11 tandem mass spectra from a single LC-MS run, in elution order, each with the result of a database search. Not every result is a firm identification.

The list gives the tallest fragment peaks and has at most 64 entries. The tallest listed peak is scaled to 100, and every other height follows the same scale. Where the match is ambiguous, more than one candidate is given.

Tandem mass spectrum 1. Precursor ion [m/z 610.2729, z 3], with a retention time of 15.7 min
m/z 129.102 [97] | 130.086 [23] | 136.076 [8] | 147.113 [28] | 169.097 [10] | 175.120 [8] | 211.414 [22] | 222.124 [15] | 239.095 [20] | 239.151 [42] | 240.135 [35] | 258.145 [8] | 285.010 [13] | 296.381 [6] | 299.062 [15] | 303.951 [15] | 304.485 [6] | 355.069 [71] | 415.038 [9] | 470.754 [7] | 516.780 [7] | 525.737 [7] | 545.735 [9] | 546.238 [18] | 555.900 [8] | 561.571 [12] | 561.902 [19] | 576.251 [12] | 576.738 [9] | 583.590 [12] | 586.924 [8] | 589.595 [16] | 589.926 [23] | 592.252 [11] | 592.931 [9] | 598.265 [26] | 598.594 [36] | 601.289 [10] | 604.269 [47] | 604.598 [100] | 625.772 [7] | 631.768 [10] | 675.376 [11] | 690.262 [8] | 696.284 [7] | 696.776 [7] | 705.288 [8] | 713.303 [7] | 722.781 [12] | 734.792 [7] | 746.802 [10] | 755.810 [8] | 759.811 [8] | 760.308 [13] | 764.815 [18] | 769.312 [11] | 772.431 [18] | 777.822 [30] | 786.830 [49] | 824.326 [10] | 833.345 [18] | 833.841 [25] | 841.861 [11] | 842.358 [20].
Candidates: {"QKYEETHAELEASQK with a calcium ion in place of two protons (+37.947 Da) (unlocalised)": 0.90}
Measured neutral mass: 1827.797 Da
Ion assignments: 129.10 y1-H2O+, 130.09 y1-NH3+, 136.08 imm(Y), 147.11 y1+, 239.15 b2-H2O+, 240.14 b2-NH3+, 258.15 y2-NH3+, 525.74 y9++, 576.25 y10++, 604.27 p-H2O+++, 604.60 p-NH3+++, 631.77 y11-H2O++, 675.38 y6+, 690.26 b11-NH3++, 696.28 y12-H2O++, 696.78 y12-NH3++, 705.29 y12++, 769.31 b13-NH3++, 777.82 b13++, 786.83 y13++, 833.35 b14-NH3++, 833.84 b14-NH3++ M+1, 841.86 b14++, 842.36 y7+

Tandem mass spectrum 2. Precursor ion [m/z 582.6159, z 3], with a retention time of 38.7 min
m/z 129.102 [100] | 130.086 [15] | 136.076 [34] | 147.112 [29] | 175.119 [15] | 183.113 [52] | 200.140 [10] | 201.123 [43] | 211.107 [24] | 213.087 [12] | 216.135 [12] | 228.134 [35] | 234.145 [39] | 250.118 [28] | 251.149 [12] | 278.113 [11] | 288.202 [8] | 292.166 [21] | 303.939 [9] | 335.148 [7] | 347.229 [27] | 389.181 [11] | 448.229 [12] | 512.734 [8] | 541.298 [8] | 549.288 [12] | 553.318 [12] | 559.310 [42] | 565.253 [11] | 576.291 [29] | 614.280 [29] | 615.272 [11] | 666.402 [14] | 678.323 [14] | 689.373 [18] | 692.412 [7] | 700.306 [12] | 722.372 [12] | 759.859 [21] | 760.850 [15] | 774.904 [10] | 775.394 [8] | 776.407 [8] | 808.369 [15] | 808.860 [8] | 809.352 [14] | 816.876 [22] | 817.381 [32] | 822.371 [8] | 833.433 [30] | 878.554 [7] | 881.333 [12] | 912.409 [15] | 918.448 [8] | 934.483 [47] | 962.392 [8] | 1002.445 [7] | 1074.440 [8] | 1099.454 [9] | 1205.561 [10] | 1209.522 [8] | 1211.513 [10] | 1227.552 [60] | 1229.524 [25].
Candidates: {"LNYKPQEEYPDLSK with a sodium ion in place of a proton (+21.982 Da); the site is not settled": 0.90}
Protein's organism: Mus musculus
Measured neutral mass: 1744.826 Da
Ion assignments: 129.10 y1-H2O+, 130.09 y1-NH3+, 136.08 imm(Y), 147.11 y1+, 183.11 internal LS-H2O, 200.14 a2+, 201.12 internal LS, 211.11 b2-NH3+, 213.09 internal PD, 216.14 y2-H2O+, 228.13 b2+, 234.15 y2+, 250.12 internal NY-CO, 251.15 b4-H2O++, 278.11 internal NY, 292.17 internal YK, 347.23 y3+, 512.73 b8++, 541.30 y5-H2O+, 559.31 y5+, 614.28 y10++, 678.32 y11++, 700.31 b11++, 722.37 y6+, 759.86 y12++, 808.37 y13-NH3++, 816.88 y13++, 817.38 y13++ M+1, 1002.45 y8+, 1209.52 y10-H2O+, 1227.55 y10+

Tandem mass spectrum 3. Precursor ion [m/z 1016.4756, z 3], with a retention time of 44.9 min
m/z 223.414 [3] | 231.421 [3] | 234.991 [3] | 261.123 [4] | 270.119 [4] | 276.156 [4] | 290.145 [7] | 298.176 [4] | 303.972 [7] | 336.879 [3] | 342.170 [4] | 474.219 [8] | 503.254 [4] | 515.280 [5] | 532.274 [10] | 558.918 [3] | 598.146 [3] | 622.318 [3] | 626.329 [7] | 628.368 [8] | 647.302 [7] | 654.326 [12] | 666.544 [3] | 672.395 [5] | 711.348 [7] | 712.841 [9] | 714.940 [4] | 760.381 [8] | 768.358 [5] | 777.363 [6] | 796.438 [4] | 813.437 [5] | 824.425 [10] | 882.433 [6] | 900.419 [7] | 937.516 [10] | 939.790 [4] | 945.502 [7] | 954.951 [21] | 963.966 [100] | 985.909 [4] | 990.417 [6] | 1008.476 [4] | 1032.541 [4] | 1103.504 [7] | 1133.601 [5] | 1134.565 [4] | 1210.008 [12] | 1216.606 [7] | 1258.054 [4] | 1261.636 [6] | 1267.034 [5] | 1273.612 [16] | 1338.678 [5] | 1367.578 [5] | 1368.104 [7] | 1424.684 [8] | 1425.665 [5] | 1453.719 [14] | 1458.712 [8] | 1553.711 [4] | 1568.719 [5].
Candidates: {"ALKSDIGQYTC[+57.0215]DC[+57.0215]GTDQTSGKLDIEDR picked at isotope +1": 0.90}
Chemical formula: C123H200N36O50S2
Protein's organism: Mus musculus
Measured neutral mass: 3046.405 Da (M+1 peak)
Ion assignments: 290.15 y2+, 515.28 b5+, 532.27 y4+, 622.32 y11-H2O++, 628.37 b6+, 647.30 y5+, 760.38 y6+, 813.44 b8+, 945.50 y8+, 1032.54 y9+, 1133.60 y10+, 1210.01 y21++, 1258.05 b23++, 1261.64 y11+, 1367.58 y24++

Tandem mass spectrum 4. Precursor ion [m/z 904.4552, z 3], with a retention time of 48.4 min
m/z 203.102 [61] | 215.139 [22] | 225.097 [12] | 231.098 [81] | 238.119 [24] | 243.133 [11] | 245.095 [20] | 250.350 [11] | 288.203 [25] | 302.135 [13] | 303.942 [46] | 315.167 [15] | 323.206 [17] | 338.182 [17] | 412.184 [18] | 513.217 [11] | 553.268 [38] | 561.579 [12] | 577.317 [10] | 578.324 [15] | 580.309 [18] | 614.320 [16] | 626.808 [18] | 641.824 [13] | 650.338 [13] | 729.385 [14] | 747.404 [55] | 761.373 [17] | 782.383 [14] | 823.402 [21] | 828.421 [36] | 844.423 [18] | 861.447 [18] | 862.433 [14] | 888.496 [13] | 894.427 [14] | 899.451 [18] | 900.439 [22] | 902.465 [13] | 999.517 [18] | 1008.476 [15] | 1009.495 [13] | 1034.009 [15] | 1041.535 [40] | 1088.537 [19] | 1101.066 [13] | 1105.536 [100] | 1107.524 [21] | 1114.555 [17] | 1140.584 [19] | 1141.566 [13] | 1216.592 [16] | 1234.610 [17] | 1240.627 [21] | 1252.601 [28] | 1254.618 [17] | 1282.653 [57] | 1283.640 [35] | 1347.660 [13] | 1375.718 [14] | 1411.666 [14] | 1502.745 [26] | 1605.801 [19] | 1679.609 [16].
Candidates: {"TEAGATLTVKEDQIFPM[+15.9949]NPPKYDK picked at isotope +2": 0.80}
Measured neutral mass: 2710.344 Da (M+2 peak)
Ion assignments: 203.10 a2+, 231.10 b2+, 302.14 b3+, 323.21 internal PPK, 412.18 b5-H2O+, 553.27 y9++, 626.81 y10++, 729.39 b14++, 747.40 y6+, 844.42 y7-NH3+, 861.45 y7+, 1008.48 y8+, 1041.54 y9-CH4SO+, 1105.54 y9+, 1140.58 y19++, 1252.60 y10+

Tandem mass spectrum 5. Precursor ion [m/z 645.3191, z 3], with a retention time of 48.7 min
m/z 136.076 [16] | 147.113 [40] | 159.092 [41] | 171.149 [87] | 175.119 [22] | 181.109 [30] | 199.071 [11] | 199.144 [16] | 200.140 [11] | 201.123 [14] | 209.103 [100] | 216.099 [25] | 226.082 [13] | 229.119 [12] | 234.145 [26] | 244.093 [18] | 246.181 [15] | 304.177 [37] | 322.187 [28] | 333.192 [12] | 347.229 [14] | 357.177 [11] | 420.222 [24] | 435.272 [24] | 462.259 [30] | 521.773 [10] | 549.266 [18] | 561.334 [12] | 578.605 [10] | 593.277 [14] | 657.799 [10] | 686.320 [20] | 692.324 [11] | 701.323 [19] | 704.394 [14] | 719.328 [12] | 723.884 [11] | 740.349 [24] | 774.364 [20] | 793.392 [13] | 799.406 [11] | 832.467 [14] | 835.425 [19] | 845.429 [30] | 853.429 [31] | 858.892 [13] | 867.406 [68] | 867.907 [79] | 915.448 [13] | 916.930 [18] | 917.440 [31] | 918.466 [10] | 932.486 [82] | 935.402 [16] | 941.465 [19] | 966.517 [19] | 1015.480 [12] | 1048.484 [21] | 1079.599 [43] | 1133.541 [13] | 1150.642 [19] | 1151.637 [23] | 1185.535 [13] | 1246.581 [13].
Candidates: {"VVWFRNDSELHESWK picked at isotope +2": 0.99}
Chemical formula: C89H126N24O25
Protein's organism: Mus musculus
Measured neutral mass: 1932.935 Da (M+2 peak)
Ion assignments: 147.11 y1+, 159.09 imm(W), 171.15 a2+, 199.14 b2+, 333.19 y2+, 420.22 y3+, 549.27 y4+, 578.61 y13+++, 686.32 y5+, 692.32 y11-NH3++, 774.36 y12++, 799.41 y6+, 858.89 y13-NH3++, 867.41 y13++, 867.91 y13++ M+1, 916.93 y14++, 1015.48 y8+, 1133.54 b9+

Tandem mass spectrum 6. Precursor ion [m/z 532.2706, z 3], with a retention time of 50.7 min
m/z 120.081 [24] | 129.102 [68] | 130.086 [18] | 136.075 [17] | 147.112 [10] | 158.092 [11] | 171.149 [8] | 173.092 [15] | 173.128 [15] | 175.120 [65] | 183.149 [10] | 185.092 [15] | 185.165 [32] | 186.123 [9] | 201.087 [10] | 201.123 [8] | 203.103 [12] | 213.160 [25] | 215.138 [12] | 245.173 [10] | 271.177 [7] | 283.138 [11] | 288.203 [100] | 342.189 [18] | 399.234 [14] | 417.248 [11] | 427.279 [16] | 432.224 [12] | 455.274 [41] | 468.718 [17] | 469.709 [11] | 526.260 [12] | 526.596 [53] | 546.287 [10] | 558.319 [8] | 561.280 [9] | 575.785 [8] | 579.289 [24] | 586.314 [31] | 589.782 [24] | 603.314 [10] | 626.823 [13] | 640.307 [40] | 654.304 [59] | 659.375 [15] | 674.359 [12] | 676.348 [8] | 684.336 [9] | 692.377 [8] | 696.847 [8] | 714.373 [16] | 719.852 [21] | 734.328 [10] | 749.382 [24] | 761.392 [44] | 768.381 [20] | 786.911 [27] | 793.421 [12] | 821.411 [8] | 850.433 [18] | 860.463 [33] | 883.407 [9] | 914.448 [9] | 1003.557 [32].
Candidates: {"RANLMQAEIEELR and a sodium ion in place of a proton (+21.982 Da), position not fixed by the fragments": 0.90}
Protein's organism: Mus musculus
Measured neutral mass: 1593.790 Da
Ion assignments: 158.09 y1-NH3+, 175.12 y1+, 271.18 y2-NH3+, 288.20 y2+, 342.19 b3+, 399.23 y3-H2O+, 417.25 y3+, 427.28 a4+, 455.27 b4+, 468.72 b8++, 526.60 p-NH3+++, 546.29 y4+, 558.32 a5+, 586.31 b5+, 589.78 b10++, 654.30 b11++, 659.38 y5+, 684.34 y11++, 714.37 b6+, 719.85 y12++, 768.38 b7-NH3+

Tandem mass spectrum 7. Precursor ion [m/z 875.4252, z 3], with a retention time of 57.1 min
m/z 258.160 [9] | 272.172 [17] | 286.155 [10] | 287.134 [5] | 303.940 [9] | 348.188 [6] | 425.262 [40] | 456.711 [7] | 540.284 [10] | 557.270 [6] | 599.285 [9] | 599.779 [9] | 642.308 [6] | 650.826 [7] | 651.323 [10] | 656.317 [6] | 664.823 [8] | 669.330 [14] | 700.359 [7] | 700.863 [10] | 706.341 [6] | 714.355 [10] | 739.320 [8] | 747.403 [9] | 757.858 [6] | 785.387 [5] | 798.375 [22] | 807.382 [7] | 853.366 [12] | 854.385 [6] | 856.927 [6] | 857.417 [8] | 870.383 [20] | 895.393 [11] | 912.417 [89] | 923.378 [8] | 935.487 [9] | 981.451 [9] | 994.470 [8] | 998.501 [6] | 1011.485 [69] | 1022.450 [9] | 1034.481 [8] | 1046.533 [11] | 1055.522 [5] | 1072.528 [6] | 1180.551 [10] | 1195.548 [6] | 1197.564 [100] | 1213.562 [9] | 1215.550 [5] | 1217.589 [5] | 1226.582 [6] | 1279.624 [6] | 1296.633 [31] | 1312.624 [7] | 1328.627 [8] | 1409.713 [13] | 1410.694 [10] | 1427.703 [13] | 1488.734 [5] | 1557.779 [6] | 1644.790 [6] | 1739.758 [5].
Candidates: {"GIW[+15.9949]HNDNKSFLVWVNEEDHLR": 0.50, "GIWH[+15.9949]NDNKSFLVWVNEEDHLR": 0.20}
Measured neutral mass: 2623.254 Da
Ion assignments under the best match: 258.16 internal VW-CO, 286.16 internal VW, 348.19 internal SFL, 425.26 y3+, 456.71 y7++, 540.28 y4+, 599.29 y9++, 651.32 y5-H2O+, 664.82 b11++, 669.33 y5+, 714.36 b12++, 739.32 b6+, 798.38 y6+, 853.37 b7+, 856.93 b14++, 895.39 y7-NH3+, 912.42 y7+, 981.45 b8+, 1011.49 y8+, 1034.48 b17-NH3++, 1197.56 y9+, 1215.55 b10+, 1296.63 y10+, 1312.62 p++, 1328.63 b11+, 1409.71 y11+, 1427.70 b12+

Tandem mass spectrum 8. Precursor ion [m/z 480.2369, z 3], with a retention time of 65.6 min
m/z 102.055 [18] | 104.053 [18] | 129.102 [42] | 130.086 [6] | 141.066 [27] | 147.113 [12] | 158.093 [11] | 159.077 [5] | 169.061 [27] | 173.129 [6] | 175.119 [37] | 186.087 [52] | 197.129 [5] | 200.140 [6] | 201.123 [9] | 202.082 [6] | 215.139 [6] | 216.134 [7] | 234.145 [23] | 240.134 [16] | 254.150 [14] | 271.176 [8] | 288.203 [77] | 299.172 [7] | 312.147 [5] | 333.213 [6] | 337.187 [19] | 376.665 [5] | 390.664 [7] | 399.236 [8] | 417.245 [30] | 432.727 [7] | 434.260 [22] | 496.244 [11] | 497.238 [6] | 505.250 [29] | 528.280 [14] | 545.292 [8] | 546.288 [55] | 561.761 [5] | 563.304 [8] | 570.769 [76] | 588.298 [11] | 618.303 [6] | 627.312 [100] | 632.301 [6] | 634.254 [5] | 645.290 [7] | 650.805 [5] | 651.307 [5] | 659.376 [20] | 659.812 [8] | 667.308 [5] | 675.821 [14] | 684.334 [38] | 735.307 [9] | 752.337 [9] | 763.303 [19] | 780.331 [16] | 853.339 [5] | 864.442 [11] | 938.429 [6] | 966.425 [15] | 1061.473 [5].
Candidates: {"ANLMQAEIEELR plus a sodium ion in place of a proton (+21.982 Da), site not determined": 0.90}
Protein's organism: Mus musculus
Measured neutral mass: 1437.689 Da
Ion assignments: 102.06 imm(E), 104.05 imm(M), 158.09 a2+, 169.06 b2-NH3+, 175.12 y1+, 186.09 b2+, 271.18 a3+, 288.20 y2+, 299.17 b3+, 399.24 y3-H2O+, 417.25 y3+, 496.24 y8-H2O++, 505.25 y8++, 528.28 y4-H2O+, 546.29 y4+, 561.76 y9-H2O++, 570.77 y9++, 618.30 y10-H2O++, 627.31 y10++, 659.38 y5+, 675.82 y11-NH3++, 684.33 y11++, 752.34 a7+, 763.30 b7-NH3+, 780.33 b7+

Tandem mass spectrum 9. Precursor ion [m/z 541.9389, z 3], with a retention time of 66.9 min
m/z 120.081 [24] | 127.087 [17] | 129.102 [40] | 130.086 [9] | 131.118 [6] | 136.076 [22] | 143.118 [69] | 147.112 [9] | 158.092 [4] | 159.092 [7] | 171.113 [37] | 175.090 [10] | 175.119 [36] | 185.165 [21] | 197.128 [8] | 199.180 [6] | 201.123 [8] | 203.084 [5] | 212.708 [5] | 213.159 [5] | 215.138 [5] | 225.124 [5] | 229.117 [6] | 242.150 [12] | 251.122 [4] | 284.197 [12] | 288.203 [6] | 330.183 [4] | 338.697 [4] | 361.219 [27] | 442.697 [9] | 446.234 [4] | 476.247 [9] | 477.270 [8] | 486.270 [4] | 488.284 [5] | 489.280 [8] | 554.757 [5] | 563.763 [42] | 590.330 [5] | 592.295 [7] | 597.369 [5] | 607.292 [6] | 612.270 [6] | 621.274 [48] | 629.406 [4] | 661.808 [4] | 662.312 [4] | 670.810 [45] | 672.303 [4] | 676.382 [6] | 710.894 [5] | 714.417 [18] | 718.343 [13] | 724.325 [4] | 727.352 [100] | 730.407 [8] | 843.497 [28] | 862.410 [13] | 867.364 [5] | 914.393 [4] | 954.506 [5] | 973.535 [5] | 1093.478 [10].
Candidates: {"AVLVDLEPGTMDSVR, carrying a sodium ion in place of a proton (+21.982 Da) at an undetermined site": 0.90}
Measured neutral mass: 1622.795 Da
Ion assignments: 143.12 a2+, 158.09 y1-NH3+, 171.11 b2+, 175.12 y1+, 185.17 internal VL-CO, 201.12 internal DL-CO, 213.16 internal VL, 229.12 internal DL, 284.20 b3+, 361.22 y3+, 476.25 y4+, 554.76 y10-H2O++, 563.76 y10++, 607.29 y5+, 612.27 y11-H2O++, 621.27 y11++, 661.81 y12-H2O++, 662.31 y12-H2O++ M+1, 670.81 y12++, 718.34 y13-H2O++, 727.35 y13++, 862.41 y8+

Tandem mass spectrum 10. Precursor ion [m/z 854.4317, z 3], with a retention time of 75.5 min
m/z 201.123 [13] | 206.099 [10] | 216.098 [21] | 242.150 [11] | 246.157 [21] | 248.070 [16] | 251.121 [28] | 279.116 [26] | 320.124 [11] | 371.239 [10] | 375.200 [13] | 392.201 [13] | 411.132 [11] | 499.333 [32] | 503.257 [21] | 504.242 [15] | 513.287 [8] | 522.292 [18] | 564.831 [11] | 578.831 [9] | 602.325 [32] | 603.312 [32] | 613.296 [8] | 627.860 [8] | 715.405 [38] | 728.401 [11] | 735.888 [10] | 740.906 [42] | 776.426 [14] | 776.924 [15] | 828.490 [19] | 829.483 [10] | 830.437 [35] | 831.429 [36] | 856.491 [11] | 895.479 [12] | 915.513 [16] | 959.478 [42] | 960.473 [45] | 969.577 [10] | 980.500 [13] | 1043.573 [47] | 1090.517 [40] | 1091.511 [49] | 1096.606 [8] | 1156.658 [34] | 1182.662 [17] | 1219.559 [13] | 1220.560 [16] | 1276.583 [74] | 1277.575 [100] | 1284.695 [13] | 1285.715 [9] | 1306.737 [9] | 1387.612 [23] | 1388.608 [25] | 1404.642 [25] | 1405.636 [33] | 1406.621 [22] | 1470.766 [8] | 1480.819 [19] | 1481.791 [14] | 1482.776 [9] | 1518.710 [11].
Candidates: {"KKLETDISQIQGEMEDIVQ[+0.9840]EAR": 0.45, "KKLETDISQIQGEMEDIVQEAR picked at isotope +1": 0.20, "KKLETDISQIQ[+0.9840]GEMEDIVQEAR": 0.20}
Measured neutral mass: 2560.273 Da
Ion assignments under the best match: 201.12 internal IS, 216.10 internal SQ, 242.15 internal QI, 246.16 y2+, 375.20 y3+, 499.33 b4+, 504.24 y4+, 513.29 b9-H2O++, 522.29 b9++, 578.83 b10++, 603.31 y5+, 715.41 b6+, 735.89 b13++, 828.49 b7+, 831.43 y7+, 915.51 b8+, 960.47 y8+, 1043.57 b9+, 1091.51 y9+, 1156.66 b10+, 1220.56 y10+, 1277.58 y11+, 1284.70 b11+, 1387.61 y12-H2O+, 1388.61 y12-NH3+, 1405.64 y12+, 1470.77 b13+, 1518.71 y13+

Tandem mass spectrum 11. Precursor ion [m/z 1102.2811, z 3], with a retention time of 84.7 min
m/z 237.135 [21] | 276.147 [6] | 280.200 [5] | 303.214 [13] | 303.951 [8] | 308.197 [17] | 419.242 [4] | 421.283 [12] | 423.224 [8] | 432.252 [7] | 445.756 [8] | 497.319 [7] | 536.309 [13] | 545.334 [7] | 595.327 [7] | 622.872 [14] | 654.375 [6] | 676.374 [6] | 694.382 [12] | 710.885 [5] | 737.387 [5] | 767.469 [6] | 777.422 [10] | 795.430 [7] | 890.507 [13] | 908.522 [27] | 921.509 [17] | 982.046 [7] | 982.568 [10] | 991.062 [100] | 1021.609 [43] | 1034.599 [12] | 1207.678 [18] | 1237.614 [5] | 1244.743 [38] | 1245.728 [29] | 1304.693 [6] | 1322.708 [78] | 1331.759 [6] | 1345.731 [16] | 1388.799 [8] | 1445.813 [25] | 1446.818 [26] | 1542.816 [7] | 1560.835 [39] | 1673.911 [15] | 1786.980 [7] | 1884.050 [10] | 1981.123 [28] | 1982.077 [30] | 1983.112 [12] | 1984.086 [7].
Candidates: {"HVSLGTVTLLWDPPLIDGGSPIINYVIEKR picked at isotope +2": 0.99}
Chemical formula: C153H244N38O43
Protein's organism: Mus musculus
Measured neutral mass: 3303.821 Da (M+2 peak)
Ion assignments: 237.14 b2+, 303.21 y2+, 308.20 internal PPL, 419.24 b4-H2O+, 421.28 internal PPLI, 423.22 internal DPPL, 432.25 y3+, 445.76 b9-H2O++, 536.31 internal PPLID, 545.33 y4+, 595.33 b6+, 622.87 y10++, 676.37 b7-H2O+, 694.38 b7+, 777.42 b8-H2O+, 795.43 b8+, 890.51 b9-H2O+, 908.52 b9+, 921.51 y7+, 982.05 y18-H2O++, 991.06 y18++, 1021.61 b10+, 1034.60 y8+, 1207.68 b11+, 1244.74 y10+, 1304.69 b12-H2O+, 1322.71 b12+, 1331.76 y11+, 1345.73 y24-H2O++, 1388.80 y12+, 1445.81 y13+, 1446.82 y13+ M+1, 1542.82 y14-H2O+, 1560.84 y14+, 1673.91 y15+, 1786.98 y16+, 1884.05 y17+, 1981.12 y18+

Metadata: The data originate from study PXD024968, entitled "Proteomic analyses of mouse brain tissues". Organism of origin: Mus musculus. The digesting enzyme was trypsin. Acquisition details: instrument Q Exactive HF, fragmentation HCD.